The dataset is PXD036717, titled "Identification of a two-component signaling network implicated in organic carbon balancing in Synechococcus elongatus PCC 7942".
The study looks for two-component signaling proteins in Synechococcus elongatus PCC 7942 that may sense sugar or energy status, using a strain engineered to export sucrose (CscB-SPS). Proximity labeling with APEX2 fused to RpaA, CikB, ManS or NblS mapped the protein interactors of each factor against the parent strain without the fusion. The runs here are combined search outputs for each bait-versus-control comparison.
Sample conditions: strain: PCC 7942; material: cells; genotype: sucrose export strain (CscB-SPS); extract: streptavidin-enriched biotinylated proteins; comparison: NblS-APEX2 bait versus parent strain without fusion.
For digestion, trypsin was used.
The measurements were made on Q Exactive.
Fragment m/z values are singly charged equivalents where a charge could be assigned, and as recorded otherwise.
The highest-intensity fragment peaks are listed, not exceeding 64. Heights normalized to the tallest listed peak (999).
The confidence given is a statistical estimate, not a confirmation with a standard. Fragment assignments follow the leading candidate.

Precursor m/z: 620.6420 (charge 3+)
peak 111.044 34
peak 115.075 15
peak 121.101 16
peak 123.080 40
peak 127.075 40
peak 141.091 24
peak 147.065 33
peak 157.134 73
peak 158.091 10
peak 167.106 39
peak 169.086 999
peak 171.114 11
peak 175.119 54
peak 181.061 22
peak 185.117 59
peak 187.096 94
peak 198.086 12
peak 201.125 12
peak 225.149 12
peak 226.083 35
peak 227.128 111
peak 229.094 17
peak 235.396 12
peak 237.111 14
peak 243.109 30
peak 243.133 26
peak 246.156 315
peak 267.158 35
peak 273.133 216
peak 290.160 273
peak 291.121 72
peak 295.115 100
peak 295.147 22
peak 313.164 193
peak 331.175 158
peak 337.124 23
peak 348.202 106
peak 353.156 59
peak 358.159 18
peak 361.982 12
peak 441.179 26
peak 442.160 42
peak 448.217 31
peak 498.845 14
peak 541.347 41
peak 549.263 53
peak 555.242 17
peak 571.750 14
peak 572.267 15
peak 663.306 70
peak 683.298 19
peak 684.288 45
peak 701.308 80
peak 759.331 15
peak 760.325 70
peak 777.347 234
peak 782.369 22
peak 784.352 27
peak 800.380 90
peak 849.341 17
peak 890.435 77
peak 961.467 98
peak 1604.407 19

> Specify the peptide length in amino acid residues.
17 amino acid residues.

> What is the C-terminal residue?
Arginine, symbol R.

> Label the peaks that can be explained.
175.119 y1 +R
246.156 y2 +A
448.217 y4 +SD
549.263 y5 +T
663.306 y6 +N
777.347 y7 +N
890.435 y8 +I
961.467 y9 +A
243.109 b2 +QN
572.267 b5 +TDL
701.308 b6 +E
800.380 b7 +V
158.091 y1-NH3
759.331 y7-H2O
760.325 y7-NH3
226.083 b2-NH3
442.160 b4-NH3
555.242 b5-NH3
683.298 b6-H2O
684.288 b6-NH3
782.369 b7-H2O
358.159 int(DLE)

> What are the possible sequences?
QNTDLEVVAINNTSDAR
Certainty: 0.99